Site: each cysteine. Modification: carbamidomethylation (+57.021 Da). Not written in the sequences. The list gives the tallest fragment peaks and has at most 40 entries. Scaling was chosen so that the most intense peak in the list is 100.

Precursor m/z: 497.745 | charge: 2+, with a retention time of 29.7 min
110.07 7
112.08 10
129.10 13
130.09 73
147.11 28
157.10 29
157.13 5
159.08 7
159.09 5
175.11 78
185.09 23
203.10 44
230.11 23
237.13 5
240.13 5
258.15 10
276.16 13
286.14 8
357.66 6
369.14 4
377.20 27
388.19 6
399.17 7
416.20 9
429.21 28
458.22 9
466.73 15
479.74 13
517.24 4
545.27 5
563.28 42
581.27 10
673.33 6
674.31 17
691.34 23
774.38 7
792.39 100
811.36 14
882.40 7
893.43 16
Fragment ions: 147.11 [y1 +K], 276.16 [y2 +E], 377.20 [y3 +T], 563.28 [y4 +W], 691.34 [y5 +Q], 792.39 [y6 +T], 893.43 [y7 +T], 203.10 [b2 +TT], 129.10 [y1-H2O], 130.09 [y1-NH3], 258.15 [y2-H2O], 545.27 [y4-H2O], 673.33 [y5-H2O], 674.31 [y5-NH3], 774.38 [y6-H2O], 185.09 [b2-H2O], 286.14 [b3-H2O], 175.11 [a2], 230.11 [int. TQ], 517.24 [int. TTQW], 159.09 [Imm-W]
Interpretation: TTTQWTEK
Reliability: secure
Other candidates: none in contention
Molecular formula: C43H67N11O16; Calculated monoisotopic mass: 993.4767 Da; Explained intensity: 74%; Backbone bonds with an ion: 7 of 7; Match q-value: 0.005; Observed mass: 993.475 Da

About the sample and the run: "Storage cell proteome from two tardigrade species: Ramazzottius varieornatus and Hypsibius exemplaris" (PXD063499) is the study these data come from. Species in the dataset: Ramazzottius varieornatus and Hypsibius exemplaris. Sample details: material: storage cells; treatment: starved 48 h. Protein cleavage by trypsin. MS/MS on Orbitrap Exploris 480, fragmentation by HCD.